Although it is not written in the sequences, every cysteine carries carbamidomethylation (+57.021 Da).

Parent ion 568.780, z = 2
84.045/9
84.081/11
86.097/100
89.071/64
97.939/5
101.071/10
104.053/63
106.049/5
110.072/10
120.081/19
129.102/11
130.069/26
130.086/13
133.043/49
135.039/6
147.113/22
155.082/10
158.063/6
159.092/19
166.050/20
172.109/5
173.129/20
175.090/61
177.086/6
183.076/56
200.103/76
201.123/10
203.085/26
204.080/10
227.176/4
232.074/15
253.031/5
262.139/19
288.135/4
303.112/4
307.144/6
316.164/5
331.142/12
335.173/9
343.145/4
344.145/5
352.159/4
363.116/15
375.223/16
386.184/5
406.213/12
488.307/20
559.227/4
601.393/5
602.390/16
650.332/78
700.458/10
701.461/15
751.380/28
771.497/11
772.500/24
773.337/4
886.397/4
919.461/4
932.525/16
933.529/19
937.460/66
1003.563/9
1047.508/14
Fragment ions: y6 (650.332) | b2 (200.103) | y8 (937.460) | imm(M) (104.053) | b2-NH3 (183.076) | y7 (751.380) | y1 (147.113) | imm(F) (120.081) | imm(W) (159.092) | y9-H2O (1047.508) | y1-NH3 (130.086) | y4 (406.213) | y1-H2O (129.102) | imm(K-NH3) (84.081) | imm(Q) (101.071) | y3 (335.173) | imm(Q-NH3) (84.045) | int PFA (316.164) | b3 (386.184) | a2 (172.109) | y8-H2O (919.461)
Call: AQWTPFAGMK (0.99)
Chemical formula: C53H77N13O13S | Calculated monoisotopic mass: 1135.5485 Da | Explained intensity: 43% | Cleavages seen: 6 of 9 | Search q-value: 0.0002 | Neutral mass: 1135.545 Da | Order taken from the database: A1-Q2, P5-F6, G8-M9

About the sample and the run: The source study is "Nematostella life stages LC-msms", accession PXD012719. Derived from Nematostella vectensis. Cleaved with trypsin. The measurements were made on Q Exactive. Peaks come from MaxQuant's processed lists, in which most multiply charged fragments are given as 1+.